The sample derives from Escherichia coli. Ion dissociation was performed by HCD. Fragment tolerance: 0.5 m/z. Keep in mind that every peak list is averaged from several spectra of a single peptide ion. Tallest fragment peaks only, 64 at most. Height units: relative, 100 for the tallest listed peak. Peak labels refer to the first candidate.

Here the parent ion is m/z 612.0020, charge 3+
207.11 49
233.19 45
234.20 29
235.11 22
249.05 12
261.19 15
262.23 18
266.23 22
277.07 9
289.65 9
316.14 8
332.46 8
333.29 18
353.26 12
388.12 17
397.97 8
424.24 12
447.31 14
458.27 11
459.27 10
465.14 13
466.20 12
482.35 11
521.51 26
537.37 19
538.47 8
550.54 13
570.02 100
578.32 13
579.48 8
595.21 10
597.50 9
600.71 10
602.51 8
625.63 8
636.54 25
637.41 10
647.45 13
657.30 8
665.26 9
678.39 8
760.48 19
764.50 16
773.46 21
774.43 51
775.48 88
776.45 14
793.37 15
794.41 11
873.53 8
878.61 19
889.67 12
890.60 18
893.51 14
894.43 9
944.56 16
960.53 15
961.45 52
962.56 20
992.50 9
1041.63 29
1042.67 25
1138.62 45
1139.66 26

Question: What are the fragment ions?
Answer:
m/z 233.19: b5(2+)
m/z 266.23: y2
m/z 289.65: b6(2+)
m/z 333.29: b7(2+)
m/z 353.26: y3
m/z 424.24: y4
m/z 521.51: y9(2+)
m/z 537.37: y5
m/z 538.47: y5 iso1
m/z 578.32: b6
m/z 636.54: y6
m/z 637.41: y6 iso1
m/z 764.50: y7
m/z 793.37: b8
m/z 878.61: y8
m/z 1041.63: y9
m/z 1042.67: y9 iso1

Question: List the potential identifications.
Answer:
  GHAAQLSQYNQVLASL(+6.02)K: firm, 99%

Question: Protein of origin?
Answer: Chromosome partition protein MukB (mukB, P22523), residues 1009 to 1025.

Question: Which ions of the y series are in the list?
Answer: y2, y3, y4, y5, y6, y7, y8 and y9.

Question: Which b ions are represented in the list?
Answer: b5, b6, b7 and b8.

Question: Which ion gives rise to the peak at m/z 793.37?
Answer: The peak at m/z 793.37 comes from b8, that is, the first 8 residues (GHAAQLSQ), charge 1+.